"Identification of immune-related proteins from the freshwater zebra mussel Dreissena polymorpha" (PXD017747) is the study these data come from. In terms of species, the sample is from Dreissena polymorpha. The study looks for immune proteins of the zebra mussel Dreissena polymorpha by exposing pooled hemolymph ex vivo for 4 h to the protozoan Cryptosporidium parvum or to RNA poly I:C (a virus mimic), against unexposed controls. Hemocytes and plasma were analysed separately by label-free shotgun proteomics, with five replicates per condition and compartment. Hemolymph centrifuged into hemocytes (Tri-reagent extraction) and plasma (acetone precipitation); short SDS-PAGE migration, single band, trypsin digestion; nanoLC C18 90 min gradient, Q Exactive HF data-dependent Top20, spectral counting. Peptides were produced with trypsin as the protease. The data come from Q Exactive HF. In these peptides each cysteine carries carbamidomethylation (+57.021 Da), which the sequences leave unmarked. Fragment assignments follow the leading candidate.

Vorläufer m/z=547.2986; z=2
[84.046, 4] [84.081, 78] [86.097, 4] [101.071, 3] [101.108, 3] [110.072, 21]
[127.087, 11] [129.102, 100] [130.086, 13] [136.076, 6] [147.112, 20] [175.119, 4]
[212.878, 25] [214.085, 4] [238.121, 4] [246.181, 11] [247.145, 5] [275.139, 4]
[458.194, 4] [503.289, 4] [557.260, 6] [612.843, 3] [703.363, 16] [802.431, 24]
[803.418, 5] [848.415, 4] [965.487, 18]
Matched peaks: 84.046 imm E-H2O | 84.081 imm K-NH3 | 101.071 imm Q | 101.108 a1 | 129.102 y1-H2O | 130.086 y1-NH3 | 136.076 imm Y | 147.112 y1 | 246.181 y2 | 275.139 b2-NH3 | 503.289 y4 | 703.363 y6 | 802.431 y7 | 848.415 b7 | 965.487 y8
Rank 1: KYVAEQEVK (very strong)
PTMs: none
Molecular formula: C49H80N12O16
Calculated monoisotopic mass: 1092.5815 Da
Precursor error: +1.0 ppm
Share of listed intensity explained: 76%
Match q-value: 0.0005
Protein match: ATP synthase subunit d, mitochondrial (DPMN_025155, A0A9D4LQS5)
Residues: 105-113
Taxon: Dreissena polymorpha
Observed mass: 1092.583 Da
Residues whose order the peaks leave open: A4-E5, Q6-E7